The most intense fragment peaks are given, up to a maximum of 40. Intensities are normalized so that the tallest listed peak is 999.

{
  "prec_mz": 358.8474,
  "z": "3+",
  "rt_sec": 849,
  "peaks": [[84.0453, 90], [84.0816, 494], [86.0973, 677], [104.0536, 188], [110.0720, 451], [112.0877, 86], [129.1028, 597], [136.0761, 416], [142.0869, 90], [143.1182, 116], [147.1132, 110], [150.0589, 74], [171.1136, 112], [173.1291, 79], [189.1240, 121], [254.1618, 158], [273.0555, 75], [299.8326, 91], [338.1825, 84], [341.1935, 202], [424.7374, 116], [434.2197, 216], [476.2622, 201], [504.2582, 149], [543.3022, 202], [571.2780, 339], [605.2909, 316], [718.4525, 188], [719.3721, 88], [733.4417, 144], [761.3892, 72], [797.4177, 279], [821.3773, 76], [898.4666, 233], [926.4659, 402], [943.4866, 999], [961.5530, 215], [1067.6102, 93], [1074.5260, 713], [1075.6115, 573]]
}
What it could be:
#1 RPSYHRQM (confidence 99%)
Molecular formula: C45H71N17O12S
Calculated mass: 1073.5189 Da
Error: +1.4 ppm
Intensity explained: 37%
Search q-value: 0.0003
Organism: Homo sapiens
Fragment assignments: {"150.0589": "y1", "434.2197": "y3", "571.2780": "y4", "821.3773": "y6", "254.1618": "b2", "341.1935": "b3", "504.2582": "b4", "797.4177": "b6", "476.2622": "a4", "1074.5260": "precursor", "84.0453": "imm(Q-NH3)", "104.0536": "imm(M)", "110.0720": "imm(H)", "112.0877": "imm(R-NH3)", "136.0761": "imm(Y)"}

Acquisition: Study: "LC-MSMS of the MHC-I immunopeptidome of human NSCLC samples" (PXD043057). The biological material was derived from Homo sapiens. Experimental condition: material: lung tumor tissue; clinical group: non-small cell lung carcinoma; extract: MHC class I immunoprecipitation (W6/32), eluted peptides. Take into account that no protease digestion was applied to these peptides. Acquisition instrument: orbitrap.